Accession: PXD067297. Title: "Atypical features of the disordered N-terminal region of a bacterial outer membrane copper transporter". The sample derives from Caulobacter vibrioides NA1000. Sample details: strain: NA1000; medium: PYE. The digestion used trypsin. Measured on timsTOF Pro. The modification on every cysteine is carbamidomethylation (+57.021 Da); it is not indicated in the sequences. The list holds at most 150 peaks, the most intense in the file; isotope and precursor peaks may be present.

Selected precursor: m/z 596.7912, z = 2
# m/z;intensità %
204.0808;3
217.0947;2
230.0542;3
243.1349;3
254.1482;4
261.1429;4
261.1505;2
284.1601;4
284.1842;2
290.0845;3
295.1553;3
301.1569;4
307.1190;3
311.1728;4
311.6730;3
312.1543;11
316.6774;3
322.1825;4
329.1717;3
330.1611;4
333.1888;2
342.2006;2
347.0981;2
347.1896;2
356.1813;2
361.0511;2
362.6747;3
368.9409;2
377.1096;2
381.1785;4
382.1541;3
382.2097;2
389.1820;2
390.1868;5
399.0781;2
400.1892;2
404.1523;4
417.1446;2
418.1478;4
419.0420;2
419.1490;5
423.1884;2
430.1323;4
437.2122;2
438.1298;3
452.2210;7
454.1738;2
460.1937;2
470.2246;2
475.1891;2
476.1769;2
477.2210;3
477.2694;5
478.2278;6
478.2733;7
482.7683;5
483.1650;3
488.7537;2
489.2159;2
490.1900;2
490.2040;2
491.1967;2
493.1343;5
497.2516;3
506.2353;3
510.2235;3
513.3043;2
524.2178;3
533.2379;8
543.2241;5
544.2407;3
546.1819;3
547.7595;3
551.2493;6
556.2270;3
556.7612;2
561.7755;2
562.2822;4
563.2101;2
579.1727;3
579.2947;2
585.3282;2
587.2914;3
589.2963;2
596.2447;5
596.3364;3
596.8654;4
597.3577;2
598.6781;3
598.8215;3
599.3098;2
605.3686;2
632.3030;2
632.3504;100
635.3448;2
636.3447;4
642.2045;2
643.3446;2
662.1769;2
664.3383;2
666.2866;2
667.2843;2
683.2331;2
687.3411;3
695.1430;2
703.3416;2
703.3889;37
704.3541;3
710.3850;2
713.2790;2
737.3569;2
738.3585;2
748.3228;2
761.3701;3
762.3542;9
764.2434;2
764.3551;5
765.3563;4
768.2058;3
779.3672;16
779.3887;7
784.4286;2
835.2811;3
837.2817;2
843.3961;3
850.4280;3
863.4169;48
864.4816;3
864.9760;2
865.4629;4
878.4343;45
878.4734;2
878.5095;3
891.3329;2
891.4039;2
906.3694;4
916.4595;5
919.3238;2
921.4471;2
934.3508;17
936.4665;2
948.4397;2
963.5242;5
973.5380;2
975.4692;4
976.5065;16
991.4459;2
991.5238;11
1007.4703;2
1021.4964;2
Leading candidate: DTICAPGGVFR, probability 99%
Modified residues: only the fixed ones | Precursor mass error: -2.3 ppm | Matched intensity: 33% | Bond coverage: 6 of 10 | Organism: Caulobacter vibrioides | Peptide ends: one end was not made by the enzyme | Residues the ladder does not order: D1-T2, P6-G7, G8-V9, F10-R11
Peak labels: 322.1825 [y2] | 478.2733 [y4] | 632.3504 [y6] | 316.6774 [y6 2+] | 703.3889 [y7] | 863.4169 [y8] | 976.5065 [y9] | 488.7537 [y9 2+] | 330.1611 [b3] | 490.1900 [b4] | 312.1543 [b3-H2O] | 543.2241 [b5-H2O]